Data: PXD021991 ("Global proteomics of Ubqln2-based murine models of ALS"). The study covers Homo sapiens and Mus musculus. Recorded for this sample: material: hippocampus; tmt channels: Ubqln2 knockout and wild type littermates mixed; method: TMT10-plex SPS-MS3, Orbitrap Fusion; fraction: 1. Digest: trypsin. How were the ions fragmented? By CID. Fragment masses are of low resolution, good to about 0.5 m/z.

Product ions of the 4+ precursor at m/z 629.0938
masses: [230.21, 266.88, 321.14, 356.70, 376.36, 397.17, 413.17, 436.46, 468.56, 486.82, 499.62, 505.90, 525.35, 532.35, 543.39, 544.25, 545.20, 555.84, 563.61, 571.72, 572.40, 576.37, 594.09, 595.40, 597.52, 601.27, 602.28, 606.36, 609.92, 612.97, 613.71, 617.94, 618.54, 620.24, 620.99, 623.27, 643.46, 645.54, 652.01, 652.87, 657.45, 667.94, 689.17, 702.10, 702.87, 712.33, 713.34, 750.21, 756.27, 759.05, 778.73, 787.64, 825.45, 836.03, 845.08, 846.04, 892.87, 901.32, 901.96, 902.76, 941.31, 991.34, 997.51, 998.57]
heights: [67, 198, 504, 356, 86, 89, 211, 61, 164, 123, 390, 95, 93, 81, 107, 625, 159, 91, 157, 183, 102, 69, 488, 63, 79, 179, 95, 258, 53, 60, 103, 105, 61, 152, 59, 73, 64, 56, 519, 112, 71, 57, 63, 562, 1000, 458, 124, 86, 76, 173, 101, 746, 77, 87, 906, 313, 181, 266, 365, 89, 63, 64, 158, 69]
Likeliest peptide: (+229.16)-SLNPALDGLTC(+57.02)GLTSHDK(+229.16)R - 0.99
PTMs: a TMT 6/10/11-plex tag on the N-terminus, carbamidomethylation on C11 and a TMT 6/10/11-plex tag on K18; Molecular formula: C101[13C]8H183N29[15N]2O34S; Calculated mass: 2512.3474 Da; Precursor mass error: -0.5 ppm; Backbone bonds with an ion: 12 of 18; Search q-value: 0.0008; Order not fixed by the main ion series: S1-N3, P4-A5, S15-D17, K18-R19
Fragment matches: y2++ = 266.88 | y5++ = 436.46 | y6++ = 486.82 | y12+++ = 525.35 | y2+ = 532.35 | y7++ = 543.39 | b3+ = 544.25 | b3+ 13C = 545.20 | b9++ = 555.84 | y8++ = 571.72 | b10-H2O++ = 597.52 | b10++ = 606.36 | b4-H2O+ = 623.27 | y9++ = 652.01 | y16+++ = 657.45 | y10++ = 702.87 | b5+ = 712.33 | b5+ 13C = 713.34 | y11++ = 759.05 | y12++ = 787.64 | b6+ = 825.45 | y13-H2O++ = 836.03 | y13++ = 845.08 | y14++ = 901.96 | b17++ = 991.34 | b8+ = 997.51 | b8+ 13C = 998.57